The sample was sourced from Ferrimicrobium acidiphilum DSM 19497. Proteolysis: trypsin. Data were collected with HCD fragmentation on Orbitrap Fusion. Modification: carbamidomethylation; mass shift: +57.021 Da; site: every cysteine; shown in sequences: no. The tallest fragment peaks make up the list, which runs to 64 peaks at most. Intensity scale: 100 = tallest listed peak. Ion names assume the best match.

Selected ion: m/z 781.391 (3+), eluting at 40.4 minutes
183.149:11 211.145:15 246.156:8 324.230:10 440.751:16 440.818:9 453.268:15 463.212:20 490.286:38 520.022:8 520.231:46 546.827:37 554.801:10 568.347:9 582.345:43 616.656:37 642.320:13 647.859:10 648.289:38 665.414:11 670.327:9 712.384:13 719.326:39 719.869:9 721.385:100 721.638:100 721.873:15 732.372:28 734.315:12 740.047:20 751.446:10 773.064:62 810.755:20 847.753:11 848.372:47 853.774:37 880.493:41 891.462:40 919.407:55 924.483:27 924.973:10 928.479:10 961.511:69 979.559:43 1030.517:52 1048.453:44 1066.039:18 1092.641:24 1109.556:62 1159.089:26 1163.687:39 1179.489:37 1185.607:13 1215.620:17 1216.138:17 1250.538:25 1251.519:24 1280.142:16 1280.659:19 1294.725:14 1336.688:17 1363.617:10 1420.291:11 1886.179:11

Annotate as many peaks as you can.
246.16 (y2), 463.21 (y4), 520.23 (y5), 648.29 (y6), 719.33 (y7), 848.37 (y8), 919.41 (y9), 1048.45 (y10), 1179.49 (y11), 1250.54 (y12), 1363.62 (y13), 751.45 (b7), 880.49 (b8), 440.75 (b8 2+), 979.56 (b9), 490.29 (b9 2+), 1092.64 (b10), 546.83 (b10 2+), 1163.69 (b11), 582.35 (b11 2+), 1294.73 (b12), 647.86 (b12 2+), 712.38 (b13 2+), 183.15 (int IP-CO), 211.15 (int IP)

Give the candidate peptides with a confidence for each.
ERIPALAEVLAMEAEAQGGCAR [0.99]

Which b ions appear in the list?
b7, b8, b9, b10, b11, b12 and b13.